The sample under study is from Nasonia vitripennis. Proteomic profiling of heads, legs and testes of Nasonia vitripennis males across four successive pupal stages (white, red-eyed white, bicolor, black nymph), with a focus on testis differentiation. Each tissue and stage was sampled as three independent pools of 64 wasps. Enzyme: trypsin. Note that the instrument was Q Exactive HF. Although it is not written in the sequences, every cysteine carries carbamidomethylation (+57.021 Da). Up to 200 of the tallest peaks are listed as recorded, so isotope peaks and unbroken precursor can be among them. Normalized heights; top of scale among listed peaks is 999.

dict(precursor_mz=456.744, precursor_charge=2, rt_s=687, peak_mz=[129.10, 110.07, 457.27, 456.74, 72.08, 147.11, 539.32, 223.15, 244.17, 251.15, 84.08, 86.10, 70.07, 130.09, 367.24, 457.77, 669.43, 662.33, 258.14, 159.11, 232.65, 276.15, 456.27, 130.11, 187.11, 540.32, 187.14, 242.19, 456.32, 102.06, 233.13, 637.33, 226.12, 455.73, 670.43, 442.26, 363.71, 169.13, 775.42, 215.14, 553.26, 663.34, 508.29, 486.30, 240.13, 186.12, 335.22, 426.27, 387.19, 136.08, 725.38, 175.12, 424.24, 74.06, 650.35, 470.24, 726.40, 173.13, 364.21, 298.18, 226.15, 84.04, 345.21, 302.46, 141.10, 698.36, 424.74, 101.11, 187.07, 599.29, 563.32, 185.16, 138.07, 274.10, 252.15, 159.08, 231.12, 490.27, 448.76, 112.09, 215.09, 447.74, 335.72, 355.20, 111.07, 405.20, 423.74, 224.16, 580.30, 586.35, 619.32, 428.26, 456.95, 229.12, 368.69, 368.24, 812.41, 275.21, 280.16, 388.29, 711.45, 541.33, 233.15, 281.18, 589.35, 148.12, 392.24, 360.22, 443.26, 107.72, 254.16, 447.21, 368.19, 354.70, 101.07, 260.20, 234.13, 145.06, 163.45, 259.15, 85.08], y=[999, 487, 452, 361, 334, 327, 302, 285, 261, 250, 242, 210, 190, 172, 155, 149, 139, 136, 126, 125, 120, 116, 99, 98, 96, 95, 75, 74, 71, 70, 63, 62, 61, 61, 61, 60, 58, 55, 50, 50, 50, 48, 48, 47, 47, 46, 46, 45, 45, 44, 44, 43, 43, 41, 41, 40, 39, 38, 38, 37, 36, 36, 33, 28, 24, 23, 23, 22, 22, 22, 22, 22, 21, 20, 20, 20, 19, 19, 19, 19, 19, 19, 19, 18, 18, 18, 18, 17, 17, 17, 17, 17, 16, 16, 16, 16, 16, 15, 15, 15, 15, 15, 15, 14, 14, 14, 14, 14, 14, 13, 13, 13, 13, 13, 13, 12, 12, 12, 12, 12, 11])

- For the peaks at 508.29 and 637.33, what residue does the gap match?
  The distance between the peaks is 129.04, which fits the residue mass of glutamate (E), 129.04.

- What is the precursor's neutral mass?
  The value is 911.473 Da, the product of (m/z − 1.00728) and 2.

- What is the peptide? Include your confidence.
    HLGTVEEK | 99%

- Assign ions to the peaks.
  147.11: y1 +K, 276.15: y2 +E, 405.20: y3 +E, 662.33: y6 +GTV, 775.42: y7 +L, 251.15: b2 +HL, 508.29: b5 +GTV, 637.33: b6 +E, 129.10: y1-H2O, 130.09: y1-NH3, 258.14: y2-H2O, 387.19: y3-H2O, 490.27: b5-H2O, 619.32: b6-H2O, 223.15: a2, 447.74: parent-H2O²⁺, 456.74: parent²⁺, 72.08: immonium V, 74.06: immonium T, 84.04: immonium E-H2O, 84.08: immonium K-NH3, 86.10: immonium L/I, 101.11: immonium K, 102.06: immonium E, 110.07: immonium H, 85.08: immonium K-NH3 iso1, 111.07: immonium H iso1, 130.11: y1-H2O iso1, 148.12: y1 iso1, 224.16: a2 iso1, 252.15: b2 iso1, 259.15: y2-H2O iso1, 663.34: y6 iso1
Probable second peptide in the scan: VSGEPPPTK (2+, m/z 456.24): 187.11: b2, 345.21: y3, 442.26: y4, 539.32: y5, 725.38: y7, 812.41: y8